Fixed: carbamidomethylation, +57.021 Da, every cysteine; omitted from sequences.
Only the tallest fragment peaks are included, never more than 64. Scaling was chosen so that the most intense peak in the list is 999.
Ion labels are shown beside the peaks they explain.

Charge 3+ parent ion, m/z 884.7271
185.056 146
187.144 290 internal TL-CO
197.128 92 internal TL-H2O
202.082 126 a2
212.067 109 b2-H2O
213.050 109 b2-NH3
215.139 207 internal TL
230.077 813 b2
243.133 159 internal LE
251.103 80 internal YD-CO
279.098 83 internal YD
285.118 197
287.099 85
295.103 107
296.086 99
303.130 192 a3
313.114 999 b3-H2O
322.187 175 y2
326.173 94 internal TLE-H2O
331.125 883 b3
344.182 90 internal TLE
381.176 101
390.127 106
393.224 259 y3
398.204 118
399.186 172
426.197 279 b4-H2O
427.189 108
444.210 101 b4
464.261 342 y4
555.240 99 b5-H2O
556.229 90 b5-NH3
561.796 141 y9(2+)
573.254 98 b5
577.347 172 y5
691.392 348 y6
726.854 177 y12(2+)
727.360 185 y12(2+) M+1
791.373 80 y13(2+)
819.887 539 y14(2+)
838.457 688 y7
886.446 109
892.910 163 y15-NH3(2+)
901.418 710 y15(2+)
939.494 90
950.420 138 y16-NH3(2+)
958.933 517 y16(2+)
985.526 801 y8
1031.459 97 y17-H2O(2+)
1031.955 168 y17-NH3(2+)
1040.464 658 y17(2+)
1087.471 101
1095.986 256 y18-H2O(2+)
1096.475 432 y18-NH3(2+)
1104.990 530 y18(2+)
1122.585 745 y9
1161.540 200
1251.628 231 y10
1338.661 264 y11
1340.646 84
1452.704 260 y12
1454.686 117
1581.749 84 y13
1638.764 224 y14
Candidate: DNTLEYDYGENSEHFFNLAAFR, 0.99
Modified residues: none
Error: +1.1 ppm
Matched intensity: 88%
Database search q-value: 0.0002
From protein: CUB and zona pellucida-like domain-containing protein 1 (PMEA_00024742, A0AAU9XKK1)

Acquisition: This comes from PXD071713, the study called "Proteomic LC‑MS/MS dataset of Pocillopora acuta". This one is from Pocillopora acuta. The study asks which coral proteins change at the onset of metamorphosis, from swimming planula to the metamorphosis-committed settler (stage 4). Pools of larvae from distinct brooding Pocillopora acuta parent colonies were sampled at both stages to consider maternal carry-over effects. Experimental condition: material: whole larvae (pool of 10); time: stage 4 settler. The enzyme used for digestion was trypsin. Recorded with HCD fragmentation (instrument: Q Exactive HF).